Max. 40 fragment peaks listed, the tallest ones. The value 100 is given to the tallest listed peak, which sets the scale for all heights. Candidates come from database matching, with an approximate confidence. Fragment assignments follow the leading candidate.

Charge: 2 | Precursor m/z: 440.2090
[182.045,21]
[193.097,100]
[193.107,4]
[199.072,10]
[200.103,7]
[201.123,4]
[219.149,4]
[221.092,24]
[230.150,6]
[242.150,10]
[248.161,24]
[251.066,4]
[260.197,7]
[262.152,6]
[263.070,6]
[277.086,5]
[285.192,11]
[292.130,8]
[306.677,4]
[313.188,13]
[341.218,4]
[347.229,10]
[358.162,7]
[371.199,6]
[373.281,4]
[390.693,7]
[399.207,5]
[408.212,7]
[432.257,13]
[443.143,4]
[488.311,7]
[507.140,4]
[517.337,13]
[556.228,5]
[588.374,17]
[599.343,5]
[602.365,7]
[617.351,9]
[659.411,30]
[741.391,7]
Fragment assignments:
  260.197 y2 +LK
  373.281 y3 +L
  488.311 y4 +D
  617.351 y5 +E
  263.070 b2 +DM(ox)
  507.140 b4 +ED
  599.343 y5-H2O
  199.072 b2-CH4SO
  443.143 b4-CH4SO
  556.228 b5-CH4SO
  408.212 p-CH4SO^2+
Hits:
#1 DM(ox)EDLLK | 90%
Formula: C36H62N8O15S
Monoisotopic mass: 878.4055 Da
Intensity explained: 15%
Bonds covered: 4 of 6
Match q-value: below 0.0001
Taxon: Chlorobaculum tepidum
Another precursor seems to contribute: GYAAGLVTK/2 at m/z 440.25, with b2 221.092, y2 248.161, b3 292.130, y3 347.229, y5 517.337, y6 588.374, y7 659.411

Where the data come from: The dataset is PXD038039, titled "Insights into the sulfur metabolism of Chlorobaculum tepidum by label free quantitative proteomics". Species of origin: Chlorobaculum tepidum TLS. The sample: material: whole cell lysate; time: 20 hours post incubation. Cleaved with trypsin. Peptides were fragmented with HCD.